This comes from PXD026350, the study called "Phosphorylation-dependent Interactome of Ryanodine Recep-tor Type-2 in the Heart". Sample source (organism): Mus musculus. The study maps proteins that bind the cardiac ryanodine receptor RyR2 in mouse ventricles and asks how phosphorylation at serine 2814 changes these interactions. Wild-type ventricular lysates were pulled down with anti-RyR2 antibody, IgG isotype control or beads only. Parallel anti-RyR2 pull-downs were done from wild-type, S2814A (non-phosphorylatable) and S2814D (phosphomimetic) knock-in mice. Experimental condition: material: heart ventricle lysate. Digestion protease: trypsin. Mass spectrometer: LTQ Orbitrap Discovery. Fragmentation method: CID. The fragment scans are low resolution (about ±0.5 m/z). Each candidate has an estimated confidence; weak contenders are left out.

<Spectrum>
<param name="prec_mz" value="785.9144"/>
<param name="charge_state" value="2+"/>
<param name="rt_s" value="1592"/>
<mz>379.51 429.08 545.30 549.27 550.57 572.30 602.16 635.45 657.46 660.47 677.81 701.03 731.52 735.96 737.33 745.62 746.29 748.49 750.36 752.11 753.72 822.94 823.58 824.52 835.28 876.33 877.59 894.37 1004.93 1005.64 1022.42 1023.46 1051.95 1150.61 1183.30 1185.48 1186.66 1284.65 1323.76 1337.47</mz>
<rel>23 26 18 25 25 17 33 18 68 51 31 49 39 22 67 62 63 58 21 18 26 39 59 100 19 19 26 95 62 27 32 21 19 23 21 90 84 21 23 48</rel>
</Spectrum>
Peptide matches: {"[Carbamidomethyl]-LSKYQASTSNTVSK": 0.85, "other": 0.15}
Formula: C66H111N19O25
Calculated monoisotopic mass: 1569.7999 Da
Bonds covered: 9 of 13
Organism: Mus musculus
Neutral mass: 1569.814 Da
Ion assignments: 549.27 = b4, 635.45 = y6, 657.46 = y12++, 701.03 = y13++, 748.49 = b6, 823.58 = y8, 835.28 = b7, 876.33 = y9-H2O, 894.37 = y9, 1022.42 = y10, 1185.48 = y11, 1186.66 = y11 isotope, 1337.47 = b12